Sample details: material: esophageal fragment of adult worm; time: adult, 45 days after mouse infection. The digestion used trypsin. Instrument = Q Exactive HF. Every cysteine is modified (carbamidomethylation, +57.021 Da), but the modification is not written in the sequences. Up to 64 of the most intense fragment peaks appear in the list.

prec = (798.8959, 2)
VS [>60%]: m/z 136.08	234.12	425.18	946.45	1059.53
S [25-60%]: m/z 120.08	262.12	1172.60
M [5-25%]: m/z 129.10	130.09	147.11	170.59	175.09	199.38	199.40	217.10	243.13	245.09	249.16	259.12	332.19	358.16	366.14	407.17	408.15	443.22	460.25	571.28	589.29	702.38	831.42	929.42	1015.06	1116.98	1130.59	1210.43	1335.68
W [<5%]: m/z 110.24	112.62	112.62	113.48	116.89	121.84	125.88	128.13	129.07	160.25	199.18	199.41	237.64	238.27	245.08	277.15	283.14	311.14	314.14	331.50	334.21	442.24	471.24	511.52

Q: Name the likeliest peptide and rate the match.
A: NFYLLDELEQGQK (confidence 0.99)

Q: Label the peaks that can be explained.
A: 147.11: y1; 332.19: y3; 460.25: y4; 589.29: y5; 702.38: y6; 831.42: y7; 946.45: y8; 1059.53: y9; 1172.60: y10; 1335.68: y11; 262.12: b2; 425.18: b3; 129.10: y1-18; 130.09: y1-17; 442.24: y4-18; 443.22: y4-17; 571.28: y5-18; 929.42: y8-17; 245.09: b2-17; 407.17: b3-18; 408.15: b3-17; 234.12: a2; 243.13: EL internal; 245.08: DE internal; 249.16: YL-28 internal; 277.15: YL internal; 283.14: FY-28 internal; 311.14: FY internal; 314.14: QGQ internal; 358.16: LDE internal; 471.24: LLDE internal; 120.08: imm(F); 136.08: imm(Y)

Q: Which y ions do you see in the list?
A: y1, y3, y4, y5, y6, y7, y8, y9, y10 and y11.

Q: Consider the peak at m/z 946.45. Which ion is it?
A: m/z 946.45 = y8; the last 8 residues (DELEQGQK), charge 1+.